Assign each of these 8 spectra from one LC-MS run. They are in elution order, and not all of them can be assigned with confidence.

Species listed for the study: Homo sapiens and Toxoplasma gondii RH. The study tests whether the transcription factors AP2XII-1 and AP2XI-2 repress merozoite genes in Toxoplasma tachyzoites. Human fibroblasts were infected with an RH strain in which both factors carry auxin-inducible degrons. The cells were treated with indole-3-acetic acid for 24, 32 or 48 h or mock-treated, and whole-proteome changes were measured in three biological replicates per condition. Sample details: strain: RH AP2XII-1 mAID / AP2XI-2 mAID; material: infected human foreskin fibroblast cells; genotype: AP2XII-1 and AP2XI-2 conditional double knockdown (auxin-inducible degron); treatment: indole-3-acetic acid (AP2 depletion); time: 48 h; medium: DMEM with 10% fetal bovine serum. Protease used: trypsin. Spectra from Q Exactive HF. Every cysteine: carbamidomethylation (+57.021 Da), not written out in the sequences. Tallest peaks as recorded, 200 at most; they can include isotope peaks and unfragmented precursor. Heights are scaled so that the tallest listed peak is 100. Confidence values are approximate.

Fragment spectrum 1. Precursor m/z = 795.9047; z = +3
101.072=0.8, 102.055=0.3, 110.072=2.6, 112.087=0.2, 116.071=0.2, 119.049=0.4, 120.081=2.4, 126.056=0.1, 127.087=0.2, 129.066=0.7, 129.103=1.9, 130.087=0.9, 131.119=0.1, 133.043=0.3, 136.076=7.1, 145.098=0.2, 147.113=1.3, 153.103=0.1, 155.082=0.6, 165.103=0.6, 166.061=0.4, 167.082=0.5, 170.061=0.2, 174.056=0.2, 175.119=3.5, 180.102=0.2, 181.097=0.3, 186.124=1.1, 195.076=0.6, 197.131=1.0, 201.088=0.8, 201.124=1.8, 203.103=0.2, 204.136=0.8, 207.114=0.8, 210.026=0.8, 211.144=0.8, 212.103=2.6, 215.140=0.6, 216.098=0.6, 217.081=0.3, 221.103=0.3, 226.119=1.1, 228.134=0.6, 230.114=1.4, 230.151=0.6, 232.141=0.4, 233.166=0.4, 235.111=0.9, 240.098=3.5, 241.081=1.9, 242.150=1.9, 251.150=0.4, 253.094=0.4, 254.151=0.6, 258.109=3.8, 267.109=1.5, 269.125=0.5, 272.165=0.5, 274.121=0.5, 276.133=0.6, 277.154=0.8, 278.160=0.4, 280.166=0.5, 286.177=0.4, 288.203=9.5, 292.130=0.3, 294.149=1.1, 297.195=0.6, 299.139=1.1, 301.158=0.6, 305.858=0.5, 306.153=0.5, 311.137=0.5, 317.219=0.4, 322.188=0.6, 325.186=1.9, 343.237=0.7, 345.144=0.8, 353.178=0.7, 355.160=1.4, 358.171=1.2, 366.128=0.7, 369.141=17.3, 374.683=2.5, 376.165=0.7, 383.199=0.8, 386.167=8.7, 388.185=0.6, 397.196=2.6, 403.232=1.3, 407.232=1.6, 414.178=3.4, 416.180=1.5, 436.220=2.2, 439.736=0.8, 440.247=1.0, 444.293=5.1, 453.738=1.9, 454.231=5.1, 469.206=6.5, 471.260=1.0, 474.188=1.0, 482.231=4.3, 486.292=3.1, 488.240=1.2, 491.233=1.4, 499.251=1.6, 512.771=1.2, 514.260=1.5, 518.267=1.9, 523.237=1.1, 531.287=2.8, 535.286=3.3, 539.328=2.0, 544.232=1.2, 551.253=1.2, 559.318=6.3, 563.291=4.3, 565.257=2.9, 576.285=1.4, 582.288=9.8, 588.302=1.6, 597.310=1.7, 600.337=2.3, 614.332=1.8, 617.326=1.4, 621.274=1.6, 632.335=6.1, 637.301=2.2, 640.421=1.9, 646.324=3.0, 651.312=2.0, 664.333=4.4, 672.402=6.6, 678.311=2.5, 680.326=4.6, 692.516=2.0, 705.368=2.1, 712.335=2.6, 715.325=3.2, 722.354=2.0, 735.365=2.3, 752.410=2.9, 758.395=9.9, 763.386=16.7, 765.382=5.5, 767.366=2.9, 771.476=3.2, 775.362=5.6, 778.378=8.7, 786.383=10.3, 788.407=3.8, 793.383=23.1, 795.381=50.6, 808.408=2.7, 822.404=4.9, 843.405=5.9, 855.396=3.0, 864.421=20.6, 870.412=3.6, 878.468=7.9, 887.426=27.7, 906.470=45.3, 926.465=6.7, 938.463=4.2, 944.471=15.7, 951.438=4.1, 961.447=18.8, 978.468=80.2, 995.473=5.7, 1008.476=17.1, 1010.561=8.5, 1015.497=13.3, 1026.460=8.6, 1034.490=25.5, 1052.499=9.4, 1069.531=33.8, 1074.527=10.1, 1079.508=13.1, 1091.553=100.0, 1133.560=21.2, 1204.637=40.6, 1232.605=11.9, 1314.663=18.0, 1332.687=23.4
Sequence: unassigned
Observed mass: 2384.692 Da

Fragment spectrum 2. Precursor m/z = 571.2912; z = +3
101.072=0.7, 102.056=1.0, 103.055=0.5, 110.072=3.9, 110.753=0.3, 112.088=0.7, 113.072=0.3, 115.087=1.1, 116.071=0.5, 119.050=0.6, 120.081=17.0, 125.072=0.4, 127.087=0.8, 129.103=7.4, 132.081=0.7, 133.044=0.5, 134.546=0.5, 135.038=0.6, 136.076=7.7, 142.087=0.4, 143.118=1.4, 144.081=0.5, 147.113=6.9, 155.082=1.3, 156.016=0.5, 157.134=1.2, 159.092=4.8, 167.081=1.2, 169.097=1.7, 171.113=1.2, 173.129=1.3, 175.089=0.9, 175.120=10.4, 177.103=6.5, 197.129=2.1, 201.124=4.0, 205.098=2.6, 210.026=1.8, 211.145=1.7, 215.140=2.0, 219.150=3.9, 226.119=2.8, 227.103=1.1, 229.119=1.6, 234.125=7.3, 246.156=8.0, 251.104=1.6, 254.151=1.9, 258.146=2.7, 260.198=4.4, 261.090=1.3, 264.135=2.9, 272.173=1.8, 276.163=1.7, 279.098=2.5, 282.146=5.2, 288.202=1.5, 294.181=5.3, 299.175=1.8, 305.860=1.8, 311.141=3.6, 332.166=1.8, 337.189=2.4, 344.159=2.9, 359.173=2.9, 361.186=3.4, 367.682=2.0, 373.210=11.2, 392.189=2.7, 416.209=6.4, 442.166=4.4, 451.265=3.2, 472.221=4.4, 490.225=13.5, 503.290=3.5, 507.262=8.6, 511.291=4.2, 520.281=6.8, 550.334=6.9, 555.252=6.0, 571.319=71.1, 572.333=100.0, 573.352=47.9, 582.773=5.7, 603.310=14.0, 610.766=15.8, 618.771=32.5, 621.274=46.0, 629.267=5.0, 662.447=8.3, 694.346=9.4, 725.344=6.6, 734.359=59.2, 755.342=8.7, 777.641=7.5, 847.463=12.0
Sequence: unidentified
Observed mass: 1710.852 Da

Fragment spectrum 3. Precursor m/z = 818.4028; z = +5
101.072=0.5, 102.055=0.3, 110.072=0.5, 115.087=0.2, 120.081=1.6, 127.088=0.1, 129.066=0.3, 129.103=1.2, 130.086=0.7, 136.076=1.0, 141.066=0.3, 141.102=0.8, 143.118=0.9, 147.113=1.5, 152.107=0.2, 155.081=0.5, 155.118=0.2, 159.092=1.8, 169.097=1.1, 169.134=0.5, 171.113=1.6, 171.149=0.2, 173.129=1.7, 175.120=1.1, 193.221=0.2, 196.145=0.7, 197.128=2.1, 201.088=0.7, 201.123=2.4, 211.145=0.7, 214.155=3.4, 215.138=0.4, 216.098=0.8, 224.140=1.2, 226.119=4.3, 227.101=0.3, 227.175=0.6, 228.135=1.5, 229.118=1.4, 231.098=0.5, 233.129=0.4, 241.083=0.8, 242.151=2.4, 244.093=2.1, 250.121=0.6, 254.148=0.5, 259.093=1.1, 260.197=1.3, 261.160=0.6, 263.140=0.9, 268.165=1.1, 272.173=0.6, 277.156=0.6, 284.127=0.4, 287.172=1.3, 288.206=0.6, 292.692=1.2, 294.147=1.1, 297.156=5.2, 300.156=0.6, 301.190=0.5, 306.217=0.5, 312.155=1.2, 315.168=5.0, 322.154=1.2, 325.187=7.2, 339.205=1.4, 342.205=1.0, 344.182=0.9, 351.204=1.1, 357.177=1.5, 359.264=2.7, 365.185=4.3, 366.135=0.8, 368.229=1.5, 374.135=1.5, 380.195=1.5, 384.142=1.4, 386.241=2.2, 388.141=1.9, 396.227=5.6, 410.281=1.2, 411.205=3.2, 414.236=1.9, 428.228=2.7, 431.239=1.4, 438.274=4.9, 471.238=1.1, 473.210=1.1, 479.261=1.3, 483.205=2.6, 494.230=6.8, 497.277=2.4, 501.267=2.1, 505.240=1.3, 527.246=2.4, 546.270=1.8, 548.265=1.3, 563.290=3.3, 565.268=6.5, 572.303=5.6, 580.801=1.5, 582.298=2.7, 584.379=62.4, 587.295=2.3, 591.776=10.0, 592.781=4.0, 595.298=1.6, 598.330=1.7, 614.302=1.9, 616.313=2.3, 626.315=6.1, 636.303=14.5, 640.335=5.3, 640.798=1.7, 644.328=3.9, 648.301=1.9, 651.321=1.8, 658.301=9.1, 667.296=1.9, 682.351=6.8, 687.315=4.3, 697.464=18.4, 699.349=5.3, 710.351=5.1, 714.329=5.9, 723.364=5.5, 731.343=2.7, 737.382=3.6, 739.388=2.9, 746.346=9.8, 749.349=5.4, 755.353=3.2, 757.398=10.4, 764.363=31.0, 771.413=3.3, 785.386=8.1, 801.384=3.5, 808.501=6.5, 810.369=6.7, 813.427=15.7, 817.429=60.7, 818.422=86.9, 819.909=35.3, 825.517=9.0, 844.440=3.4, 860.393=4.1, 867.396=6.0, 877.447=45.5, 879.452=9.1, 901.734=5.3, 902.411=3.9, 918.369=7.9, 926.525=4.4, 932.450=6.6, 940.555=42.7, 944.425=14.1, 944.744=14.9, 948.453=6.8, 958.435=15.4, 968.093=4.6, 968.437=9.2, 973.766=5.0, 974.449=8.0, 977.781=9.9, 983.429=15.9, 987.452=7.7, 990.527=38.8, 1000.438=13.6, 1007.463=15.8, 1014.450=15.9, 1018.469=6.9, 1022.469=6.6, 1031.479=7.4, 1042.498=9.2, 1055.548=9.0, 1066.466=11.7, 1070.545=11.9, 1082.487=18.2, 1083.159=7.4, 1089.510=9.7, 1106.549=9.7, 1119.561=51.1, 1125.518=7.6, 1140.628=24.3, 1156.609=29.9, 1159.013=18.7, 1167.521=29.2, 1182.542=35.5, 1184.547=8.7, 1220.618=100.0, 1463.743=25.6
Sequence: QLWYDDDVKRPDTNGEGSAGEKEEEVSLDQLPQVIK
ID confidence: 90%
Matched intensity: 19%
Bond coverage: 12 of 35
Observed mass: 4086.978 Da
Interpreted peaks:
584.379,y5+
940.555,y8+
1167.521,b21++
1159.013,b21-NH3++
697.464,y6+
983.429,b26+++
958.435,b16-NH3++
825.517,y7+
918.369,b7-H2O+
325.187,PQV internal
808.501,y7-NH3+
438.274,LPQV internal
902.411,b15++
214.155,a2+
411.205,b3-NH3+
359.264,y3+
428.228,b3+
242.151,b2+
244.093,GEG internal
159.092,W immonium
651.321,b10-H2O++
357.177,LDQ internal
147.113,y1+
339.205,QLP internal
260.197,y2+
224.140,b2-H2O+
129.103,y1-H2O+
292.692,y5++
136.076,Y immonium
216.098,GSA internal
130.086,y1-NH3+
101.072,a1+
102.055,E immonium
Another precursor seems to contribute: VAGSVTELIQAAEAM[Oxidation]K [z=2] - b2+ 171.113, b3+ 228.135, y2+ 294.147, b4+ 315.168, y3+ 365.185, b5+ 414.236, y4+ 494.230, y5+ 565.268, y6+ 636.303, b7+ 644.328, y7+ 764.363, y8+ 877.447, y9+ 990.527, b12+ 1140.628, y11+ 1220.618, y14+ 1463.743

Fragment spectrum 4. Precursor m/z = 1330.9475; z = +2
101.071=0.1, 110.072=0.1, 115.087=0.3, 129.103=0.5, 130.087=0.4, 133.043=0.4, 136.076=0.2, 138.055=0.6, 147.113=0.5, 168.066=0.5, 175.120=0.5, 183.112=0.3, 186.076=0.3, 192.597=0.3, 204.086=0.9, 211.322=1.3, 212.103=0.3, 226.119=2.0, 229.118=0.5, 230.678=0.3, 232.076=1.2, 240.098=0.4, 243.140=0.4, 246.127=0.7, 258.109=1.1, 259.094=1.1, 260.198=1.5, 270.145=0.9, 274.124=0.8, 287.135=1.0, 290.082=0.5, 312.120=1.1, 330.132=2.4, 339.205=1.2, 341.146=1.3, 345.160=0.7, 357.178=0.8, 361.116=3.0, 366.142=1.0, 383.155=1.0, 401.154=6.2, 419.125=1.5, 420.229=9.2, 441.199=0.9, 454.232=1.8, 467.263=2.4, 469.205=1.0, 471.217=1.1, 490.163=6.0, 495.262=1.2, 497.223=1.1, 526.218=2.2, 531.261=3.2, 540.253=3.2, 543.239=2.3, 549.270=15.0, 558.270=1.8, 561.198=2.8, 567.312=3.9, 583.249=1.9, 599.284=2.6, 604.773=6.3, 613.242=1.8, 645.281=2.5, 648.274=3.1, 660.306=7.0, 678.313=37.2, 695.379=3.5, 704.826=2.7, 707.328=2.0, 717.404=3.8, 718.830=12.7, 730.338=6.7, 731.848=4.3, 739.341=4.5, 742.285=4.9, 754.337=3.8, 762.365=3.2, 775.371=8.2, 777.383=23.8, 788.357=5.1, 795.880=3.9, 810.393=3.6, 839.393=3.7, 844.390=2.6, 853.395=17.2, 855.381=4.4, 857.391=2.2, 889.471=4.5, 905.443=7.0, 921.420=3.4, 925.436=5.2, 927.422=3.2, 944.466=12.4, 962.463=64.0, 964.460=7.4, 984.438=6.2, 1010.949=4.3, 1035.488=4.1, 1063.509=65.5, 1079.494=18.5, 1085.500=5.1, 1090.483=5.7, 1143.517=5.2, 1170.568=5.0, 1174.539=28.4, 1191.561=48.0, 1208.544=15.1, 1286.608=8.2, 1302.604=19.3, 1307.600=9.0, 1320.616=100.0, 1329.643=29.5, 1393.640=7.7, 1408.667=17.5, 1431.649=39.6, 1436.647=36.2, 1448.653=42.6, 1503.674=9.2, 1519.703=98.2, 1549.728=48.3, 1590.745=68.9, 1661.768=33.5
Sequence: unassigned
Observed mass: 2659.880 Da

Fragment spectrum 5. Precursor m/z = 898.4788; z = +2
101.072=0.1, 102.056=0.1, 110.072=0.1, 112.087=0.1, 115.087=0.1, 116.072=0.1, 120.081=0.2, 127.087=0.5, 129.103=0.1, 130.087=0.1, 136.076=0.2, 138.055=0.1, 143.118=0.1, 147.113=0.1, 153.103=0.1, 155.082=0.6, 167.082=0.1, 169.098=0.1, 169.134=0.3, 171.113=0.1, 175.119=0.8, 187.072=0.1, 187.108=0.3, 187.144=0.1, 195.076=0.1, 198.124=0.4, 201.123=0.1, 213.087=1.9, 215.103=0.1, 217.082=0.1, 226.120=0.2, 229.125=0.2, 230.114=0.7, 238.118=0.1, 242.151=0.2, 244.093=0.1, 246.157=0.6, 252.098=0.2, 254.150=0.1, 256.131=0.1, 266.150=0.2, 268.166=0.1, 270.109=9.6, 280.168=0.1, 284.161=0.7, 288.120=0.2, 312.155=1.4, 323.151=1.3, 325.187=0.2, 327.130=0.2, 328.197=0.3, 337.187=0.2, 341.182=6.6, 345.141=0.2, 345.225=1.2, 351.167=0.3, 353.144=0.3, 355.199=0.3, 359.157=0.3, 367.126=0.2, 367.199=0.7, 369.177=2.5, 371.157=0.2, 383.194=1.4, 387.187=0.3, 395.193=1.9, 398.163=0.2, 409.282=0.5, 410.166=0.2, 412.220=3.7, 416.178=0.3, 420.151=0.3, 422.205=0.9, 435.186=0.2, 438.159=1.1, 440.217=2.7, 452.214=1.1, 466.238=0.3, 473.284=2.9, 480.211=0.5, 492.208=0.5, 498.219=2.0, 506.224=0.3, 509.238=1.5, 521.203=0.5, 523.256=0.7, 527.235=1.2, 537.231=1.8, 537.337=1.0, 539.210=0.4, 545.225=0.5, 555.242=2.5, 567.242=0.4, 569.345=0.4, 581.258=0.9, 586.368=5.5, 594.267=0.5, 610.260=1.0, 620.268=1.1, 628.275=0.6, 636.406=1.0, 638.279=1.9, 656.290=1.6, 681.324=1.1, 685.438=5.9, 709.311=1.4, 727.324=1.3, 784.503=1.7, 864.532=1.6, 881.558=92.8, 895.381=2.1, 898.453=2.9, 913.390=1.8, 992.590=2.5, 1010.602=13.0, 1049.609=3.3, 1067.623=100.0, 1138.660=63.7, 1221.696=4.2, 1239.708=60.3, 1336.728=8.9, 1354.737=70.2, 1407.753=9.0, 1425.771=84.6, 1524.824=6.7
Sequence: unassigned
Observed mass: 1794.943 Da

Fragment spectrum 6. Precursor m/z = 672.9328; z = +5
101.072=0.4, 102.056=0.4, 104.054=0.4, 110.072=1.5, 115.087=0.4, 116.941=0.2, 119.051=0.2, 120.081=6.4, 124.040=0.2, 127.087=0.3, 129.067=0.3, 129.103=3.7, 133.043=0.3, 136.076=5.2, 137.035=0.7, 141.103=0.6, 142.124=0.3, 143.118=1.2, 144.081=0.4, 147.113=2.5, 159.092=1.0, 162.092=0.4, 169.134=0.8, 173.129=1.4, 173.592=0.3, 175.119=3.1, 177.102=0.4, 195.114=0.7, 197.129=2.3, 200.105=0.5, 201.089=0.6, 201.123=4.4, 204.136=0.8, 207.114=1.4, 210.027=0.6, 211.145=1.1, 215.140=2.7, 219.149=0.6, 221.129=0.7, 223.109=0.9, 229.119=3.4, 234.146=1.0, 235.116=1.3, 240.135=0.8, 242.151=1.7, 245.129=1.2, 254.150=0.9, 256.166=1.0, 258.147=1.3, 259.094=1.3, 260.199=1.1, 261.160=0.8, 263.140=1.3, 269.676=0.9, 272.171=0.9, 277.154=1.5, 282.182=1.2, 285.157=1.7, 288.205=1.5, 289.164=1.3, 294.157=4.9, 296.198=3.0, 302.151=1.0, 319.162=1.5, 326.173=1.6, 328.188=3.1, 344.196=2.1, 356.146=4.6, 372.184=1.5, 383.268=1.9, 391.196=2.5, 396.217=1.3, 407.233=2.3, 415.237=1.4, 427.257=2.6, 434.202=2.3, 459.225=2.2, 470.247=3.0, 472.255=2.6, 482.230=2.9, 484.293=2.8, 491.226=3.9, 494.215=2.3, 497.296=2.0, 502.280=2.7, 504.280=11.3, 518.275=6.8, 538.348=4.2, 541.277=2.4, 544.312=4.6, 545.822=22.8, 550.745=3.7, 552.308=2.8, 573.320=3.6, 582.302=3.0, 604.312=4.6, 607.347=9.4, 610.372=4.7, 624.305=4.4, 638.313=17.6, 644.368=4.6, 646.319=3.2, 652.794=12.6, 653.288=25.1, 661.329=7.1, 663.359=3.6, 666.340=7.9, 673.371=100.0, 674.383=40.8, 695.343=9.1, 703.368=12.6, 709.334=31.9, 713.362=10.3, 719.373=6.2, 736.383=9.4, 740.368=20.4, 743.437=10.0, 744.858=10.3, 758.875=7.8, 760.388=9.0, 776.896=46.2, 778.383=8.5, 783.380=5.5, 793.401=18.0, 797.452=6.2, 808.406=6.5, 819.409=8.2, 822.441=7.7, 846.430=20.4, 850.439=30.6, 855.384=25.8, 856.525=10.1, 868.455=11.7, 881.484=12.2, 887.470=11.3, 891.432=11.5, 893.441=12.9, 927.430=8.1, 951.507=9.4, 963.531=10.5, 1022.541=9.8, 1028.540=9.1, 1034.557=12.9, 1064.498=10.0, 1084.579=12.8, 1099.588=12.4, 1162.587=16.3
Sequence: not identified
Observed mass: 3359.628 Da

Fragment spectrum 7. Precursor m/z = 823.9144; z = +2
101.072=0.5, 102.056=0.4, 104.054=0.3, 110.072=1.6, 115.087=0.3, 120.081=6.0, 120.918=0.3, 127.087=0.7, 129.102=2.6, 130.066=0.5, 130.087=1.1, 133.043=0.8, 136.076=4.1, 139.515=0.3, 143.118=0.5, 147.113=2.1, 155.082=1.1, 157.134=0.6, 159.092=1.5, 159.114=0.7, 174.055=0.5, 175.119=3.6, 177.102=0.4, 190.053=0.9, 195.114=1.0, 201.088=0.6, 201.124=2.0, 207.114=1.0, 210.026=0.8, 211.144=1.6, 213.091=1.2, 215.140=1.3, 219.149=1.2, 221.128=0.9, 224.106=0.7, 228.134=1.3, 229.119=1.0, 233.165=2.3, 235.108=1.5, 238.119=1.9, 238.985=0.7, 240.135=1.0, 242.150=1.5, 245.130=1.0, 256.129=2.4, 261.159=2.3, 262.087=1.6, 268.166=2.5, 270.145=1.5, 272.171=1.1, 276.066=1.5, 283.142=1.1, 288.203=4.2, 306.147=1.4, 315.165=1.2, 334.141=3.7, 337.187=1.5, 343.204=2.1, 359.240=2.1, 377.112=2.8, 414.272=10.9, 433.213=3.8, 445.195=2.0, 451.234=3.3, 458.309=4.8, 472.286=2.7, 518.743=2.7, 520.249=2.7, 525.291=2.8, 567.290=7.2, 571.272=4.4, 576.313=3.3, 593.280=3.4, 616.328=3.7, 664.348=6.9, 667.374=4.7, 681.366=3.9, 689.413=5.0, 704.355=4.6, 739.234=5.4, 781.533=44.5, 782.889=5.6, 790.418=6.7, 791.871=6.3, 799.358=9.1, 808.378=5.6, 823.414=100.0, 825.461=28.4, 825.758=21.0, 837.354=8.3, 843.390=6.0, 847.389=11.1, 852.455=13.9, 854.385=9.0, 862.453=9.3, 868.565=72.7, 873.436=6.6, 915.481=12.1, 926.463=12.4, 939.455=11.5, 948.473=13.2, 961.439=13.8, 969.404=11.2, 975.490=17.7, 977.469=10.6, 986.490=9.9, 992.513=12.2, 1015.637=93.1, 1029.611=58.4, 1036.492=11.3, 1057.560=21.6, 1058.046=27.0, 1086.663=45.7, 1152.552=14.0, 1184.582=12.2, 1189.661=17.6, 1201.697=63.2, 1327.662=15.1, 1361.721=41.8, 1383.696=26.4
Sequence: unknown
Observed mass: 1645.814 Da

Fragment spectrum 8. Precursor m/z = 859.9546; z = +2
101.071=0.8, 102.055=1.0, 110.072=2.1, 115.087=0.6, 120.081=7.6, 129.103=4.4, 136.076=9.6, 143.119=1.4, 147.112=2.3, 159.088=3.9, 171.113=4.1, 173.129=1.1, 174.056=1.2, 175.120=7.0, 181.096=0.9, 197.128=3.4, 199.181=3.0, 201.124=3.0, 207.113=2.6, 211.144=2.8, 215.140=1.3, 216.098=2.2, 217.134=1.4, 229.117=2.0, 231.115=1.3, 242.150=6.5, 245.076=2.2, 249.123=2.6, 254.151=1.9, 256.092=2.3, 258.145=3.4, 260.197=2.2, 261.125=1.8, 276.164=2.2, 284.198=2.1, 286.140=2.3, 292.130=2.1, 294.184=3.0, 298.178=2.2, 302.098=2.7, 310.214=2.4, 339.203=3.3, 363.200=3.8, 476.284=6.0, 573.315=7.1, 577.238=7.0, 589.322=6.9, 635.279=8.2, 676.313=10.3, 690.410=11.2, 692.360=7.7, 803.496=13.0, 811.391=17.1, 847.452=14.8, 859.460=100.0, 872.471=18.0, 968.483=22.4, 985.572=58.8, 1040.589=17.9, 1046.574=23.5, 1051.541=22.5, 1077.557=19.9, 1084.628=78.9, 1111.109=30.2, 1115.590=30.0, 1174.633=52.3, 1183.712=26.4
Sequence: no peptide assigned
Observed mass: 1717.895 Da